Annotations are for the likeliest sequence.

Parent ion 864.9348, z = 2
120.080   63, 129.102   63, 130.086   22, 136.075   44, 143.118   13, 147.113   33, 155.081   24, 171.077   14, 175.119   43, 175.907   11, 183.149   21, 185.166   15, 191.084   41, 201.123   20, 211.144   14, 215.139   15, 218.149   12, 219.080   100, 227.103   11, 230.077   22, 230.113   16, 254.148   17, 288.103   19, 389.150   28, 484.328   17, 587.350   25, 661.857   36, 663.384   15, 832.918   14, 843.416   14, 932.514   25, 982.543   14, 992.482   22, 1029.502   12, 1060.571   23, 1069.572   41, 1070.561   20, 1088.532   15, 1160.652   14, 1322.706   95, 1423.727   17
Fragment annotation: F immonium at 120.080, y1-H2O+ at 129.102, y1-NH3+ at 130.086, y1+ at 147.113, b2-CH4SO+ at 155.081, a2+ at 191.084, y2-NH3+ at 201.123, y2+ at 218.149, b2+ at 219.080, int. PGV at 254.148, b3-H2O+ at 288.103, b4-H2O+ at 389.150, y13++ at 661.857, y6+ at 663.384, y9+ at 982.543, y10+ at 1069.572, y13+ at 1322.706
Leading candidate: M(+15.99)ASTPGVSATFFNALAK 90%
Modified residues: oxidation on M1
Chemical formula: C77H121N19O24S
Monoisotopic mass: 1727.8553 Da
Cleavages seen: 7 of 16
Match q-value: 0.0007
Stretches of unproven order: M1-A2, S3-T4, P5-V7, A9-F11, F12-L15

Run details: The sample material stems from Arabidopsis thaliana. Enzyme: trypsin. These are HCD spectra acquired on Orbitrap Exploris 480.